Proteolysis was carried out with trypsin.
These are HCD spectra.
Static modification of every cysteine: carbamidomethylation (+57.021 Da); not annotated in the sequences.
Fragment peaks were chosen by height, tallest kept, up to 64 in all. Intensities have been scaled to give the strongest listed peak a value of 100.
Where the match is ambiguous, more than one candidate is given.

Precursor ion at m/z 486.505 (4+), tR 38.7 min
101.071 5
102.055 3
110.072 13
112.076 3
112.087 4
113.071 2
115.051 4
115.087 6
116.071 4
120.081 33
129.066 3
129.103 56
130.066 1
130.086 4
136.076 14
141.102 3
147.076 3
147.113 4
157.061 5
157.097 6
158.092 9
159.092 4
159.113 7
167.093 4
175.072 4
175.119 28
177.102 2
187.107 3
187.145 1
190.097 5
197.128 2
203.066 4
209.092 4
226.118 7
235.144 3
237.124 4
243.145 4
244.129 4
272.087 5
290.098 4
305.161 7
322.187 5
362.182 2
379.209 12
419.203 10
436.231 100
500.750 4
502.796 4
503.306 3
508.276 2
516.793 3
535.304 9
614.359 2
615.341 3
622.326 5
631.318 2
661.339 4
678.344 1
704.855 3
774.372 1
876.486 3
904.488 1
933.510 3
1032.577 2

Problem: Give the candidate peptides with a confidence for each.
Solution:
- KNKDKYVGVSSDSVGGFR (very high, 99%)

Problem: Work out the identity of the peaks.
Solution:
mz,ion
112.087,immonium R-17
113.071,b2-18^2
115.051,internal-GG
120.081,immonium F
129.103,internal-VG-28
136.076,immonium Y
147.076,internal-SS-28
157.061,internal-SS-18
157.097,internal-VG
158.092,y1-17
159.113,internal-VS-28
175.072,internal-SS
175.119,y1
187.107,internal-VS
203.066,internal-SD
226.118,b2-17
243.145,b2
244.129,internal-KD
272.087,internal-SSD-18
290.098,internal-SSD
305.161,y2-17
322.187,y2
362.182,y3-17
379.209,y3
419.203,y4-17
436.231,y4
508.276,b9-17^2
516.793,b9^2
535.304,y5
614.359,b5
622.326,y6
661.339,b12^2
704.855,b13^2
876.486,b7
933.510,b8
1032.577,b9

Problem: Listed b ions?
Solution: b2, b5, b7, b8, b9, b12 and b13.

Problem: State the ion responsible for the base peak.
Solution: The ion observed at m/z 436.231 is y4. It represents the last 4 residues (GGFR), charge 1+.